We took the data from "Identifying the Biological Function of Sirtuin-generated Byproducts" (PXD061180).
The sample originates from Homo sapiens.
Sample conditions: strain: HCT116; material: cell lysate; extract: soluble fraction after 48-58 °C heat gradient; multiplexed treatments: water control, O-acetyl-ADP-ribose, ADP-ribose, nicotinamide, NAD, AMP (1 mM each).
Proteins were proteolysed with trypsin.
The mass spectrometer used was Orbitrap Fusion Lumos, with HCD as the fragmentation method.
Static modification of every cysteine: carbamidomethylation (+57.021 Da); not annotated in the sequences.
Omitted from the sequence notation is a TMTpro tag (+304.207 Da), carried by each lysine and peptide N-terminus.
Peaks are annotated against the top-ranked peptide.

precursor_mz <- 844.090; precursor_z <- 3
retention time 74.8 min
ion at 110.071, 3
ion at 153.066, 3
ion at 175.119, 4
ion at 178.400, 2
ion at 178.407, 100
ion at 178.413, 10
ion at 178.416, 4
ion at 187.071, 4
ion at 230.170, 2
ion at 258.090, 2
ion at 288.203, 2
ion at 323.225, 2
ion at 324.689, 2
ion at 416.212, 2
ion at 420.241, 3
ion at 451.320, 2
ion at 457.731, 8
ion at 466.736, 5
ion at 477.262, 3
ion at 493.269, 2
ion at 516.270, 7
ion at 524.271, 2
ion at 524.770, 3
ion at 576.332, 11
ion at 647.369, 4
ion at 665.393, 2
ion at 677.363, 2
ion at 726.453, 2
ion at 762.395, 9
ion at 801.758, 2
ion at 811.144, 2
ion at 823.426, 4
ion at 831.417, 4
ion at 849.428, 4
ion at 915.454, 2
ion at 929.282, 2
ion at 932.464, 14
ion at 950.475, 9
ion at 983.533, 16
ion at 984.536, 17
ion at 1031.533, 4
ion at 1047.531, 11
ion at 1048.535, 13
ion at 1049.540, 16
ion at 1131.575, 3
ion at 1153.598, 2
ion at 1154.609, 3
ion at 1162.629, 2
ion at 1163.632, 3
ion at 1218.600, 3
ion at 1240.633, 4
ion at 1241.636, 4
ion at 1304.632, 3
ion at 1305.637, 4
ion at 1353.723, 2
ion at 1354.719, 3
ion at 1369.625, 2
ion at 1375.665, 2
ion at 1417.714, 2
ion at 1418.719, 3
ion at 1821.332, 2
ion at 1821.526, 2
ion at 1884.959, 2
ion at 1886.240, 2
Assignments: y1 at 175.119 | y2 at 288.203 | b1 at 420.241 | y7-H2O²⁺ at 466.736 | b2 at 477.262 | y8²⁺ at 524.271 | b3 at 576.332 | b4 at 647.369 | y5 at 677.363 | y6-CH4SO at 726.453 | b5 at 762.395 | b6-H2O at 831.417 | b6 at 849.428 | b7-H2O at 932.464 | b7 at 950.475 | y8-CH4SO at 983.533 | y8-CH4SO isotope at 984.536 | b8-H2O at 1031.533 | y8 at 1047.531 | y8 isotope at 1048.535 | b8 at 1049.540 | b9 at 1162.629 | y11-CH4SO at 1304.632 | y11-CH4SO isotope at 1305.637 | y12-CH4SO at 1417.714 | y12-CH4SO isotope at 1418.719
Peptide candidates: {"DGVADSTVISSM(+15.99)PCLLM(+15.99)ELR": "almost certain, 98%"}
Calculated mass: 2529.2449 Da
Cleavages seen: 13 of 19
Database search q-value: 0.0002
From protein: Protein ARK2N (ARK2N, Q96B23)
Position in protein: 44-63
Organism: Homo sapiens
Precursor neutral mass: 2529.248 Da
Stretches of unproven order: S10-M12, P13-L15, L16-E18